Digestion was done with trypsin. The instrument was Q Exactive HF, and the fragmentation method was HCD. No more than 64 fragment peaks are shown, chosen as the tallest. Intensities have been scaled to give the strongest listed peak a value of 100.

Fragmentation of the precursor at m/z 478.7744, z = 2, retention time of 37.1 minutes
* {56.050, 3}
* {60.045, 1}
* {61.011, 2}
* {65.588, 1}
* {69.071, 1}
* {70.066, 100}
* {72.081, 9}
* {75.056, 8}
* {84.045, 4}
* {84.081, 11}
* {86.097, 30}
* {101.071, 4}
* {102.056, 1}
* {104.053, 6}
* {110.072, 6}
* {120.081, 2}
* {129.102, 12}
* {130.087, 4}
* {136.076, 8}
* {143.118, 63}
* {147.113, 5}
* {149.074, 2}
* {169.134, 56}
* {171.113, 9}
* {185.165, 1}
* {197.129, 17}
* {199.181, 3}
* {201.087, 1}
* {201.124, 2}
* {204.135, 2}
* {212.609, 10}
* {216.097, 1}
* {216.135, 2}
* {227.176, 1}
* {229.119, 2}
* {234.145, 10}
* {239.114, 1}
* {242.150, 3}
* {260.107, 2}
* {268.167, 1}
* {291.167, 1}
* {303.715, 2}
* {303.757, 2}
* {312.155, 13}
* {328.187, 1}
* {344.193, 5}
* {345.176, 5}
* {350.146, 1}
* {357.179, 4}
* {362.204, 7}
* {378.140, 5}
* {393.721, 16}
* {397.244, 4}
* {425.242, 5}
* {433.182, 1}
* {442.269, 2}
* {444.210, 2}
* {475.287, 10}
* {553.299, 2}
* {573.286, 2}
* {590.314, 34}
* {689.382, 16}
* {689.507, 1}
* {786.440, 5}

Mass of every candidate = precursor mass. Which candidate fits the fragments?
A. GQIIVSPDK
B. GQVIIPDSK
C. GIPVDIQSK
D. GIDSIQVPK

Which one? C, GIPVDIQSK. The number of matched b and y ions is 1 for A, 2 for B, 10 for C and 4 for D.

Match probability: 99%
Explained peaks:
- y(1), 147.113
- y(2), 234.145
- y(3), 362.204
- y(4), 475.287
- y(5), 590.314
- y(6), 689.382
- y(7), 786.440
- y(7)++, 393.721
- b(2), 171.113
- b(3), 268.167
- y(1)-H2O, 129.102
- y(1)-NH3, 130.087
- y(2)-H2O, 216.135
- y(3)-H2O, 344.193
- y(3)-NH3, 345.176
- y(5)-NH3, 573.286
- a(2), 143.118
- int. PV-CO, 169.134
- int. PV, 197.129
- int. DI-CO, 201.124
- int. QS, 216.097
- int. DI, 229.119
- int. IQ, 242.150
- int. PVD, 312.155
- int. VDI, 328.187
- int. DIQ, 357.179
- int. IPVD, 425.242
- int. DIQS, 444.210
- int. PVDIQ, 553.299
- imm(S), 60.045
- imm(P), 70.066
- imm(V), 72.081
- imm(Q-NH3), 84.045
- imm(K-NH3), 84.081
- imm(L/I), 86.097
- imm(Q), 101.071